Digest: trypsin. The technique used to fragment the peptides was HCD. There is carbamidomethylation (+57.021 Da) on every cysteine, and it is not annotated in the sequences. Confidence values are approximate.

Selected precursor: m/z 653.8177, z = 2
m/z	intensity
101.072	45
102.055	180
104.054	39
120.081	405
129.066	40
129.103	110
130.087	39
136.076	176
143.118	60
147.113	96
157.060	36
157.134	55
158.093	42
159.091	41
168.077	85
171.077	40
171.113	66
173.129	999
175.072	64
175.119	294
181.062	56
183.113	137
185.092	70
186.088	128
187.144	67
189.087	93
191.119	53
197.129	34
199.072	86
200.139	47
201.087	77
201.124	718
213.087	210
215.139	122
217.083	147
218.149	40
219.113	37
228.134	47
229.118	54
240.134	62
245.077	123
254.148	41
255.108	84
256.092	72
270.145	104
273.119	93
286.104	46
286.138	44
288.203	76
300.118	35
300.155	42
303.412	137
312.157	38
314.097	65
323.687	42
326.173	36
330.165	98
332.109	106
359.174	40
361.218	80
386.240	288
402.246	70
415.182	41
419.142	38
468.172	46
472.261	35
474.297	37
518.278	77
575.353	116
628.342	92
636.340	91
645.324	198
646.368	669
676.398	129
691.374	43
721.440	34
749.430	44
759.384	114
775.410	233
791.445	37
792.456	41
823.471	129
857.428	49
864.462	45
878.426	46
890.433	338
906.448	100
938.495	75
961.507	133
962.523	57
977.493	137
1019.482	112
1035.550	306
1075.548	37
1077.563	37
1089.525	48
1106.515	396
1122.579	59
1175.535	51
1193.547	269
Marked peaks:
173.13: a(2)
201.12: b(2)
646.37: y(5)
120.08: imm. F
1106.52: y(9)
890.43: y(7)
175.12: y(1)
1193.55: y(10)
775.41: y(6)
102.06: imm. E
217.08: internal-SE
183.11: b(2)-H2O
245.08: internal-ED
1019.48: y(8)
332.11: internal-SED
270.15: b(3)-H2O
189.09: internal-SE-CO
199.07: internal-SE-H2O
288.20: y(2)
402.25: y(3)
314.10: internal-SED-H2O
175.07: internal-SS
1175.54: y(10)-H2O
200.14: internal-NL-CO
228.13: internal-NL
323.69: y(5)++
158.09: y(1)-NH3
359.17: internal-PFN
419.14: internal-SSED
157.06: internal-SS-H2O
Leading candidate: ISSEDEPFNLR - secure
Modified residues: none
Chemical formula: C56H87N15O21
Calculated mass: 1305.6201 Da
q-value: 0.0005
Precursor neutral mass: 1305.621 Da
Termini: one end was not made by the enzyme
Residues whose order the peaks leave open: P7-F8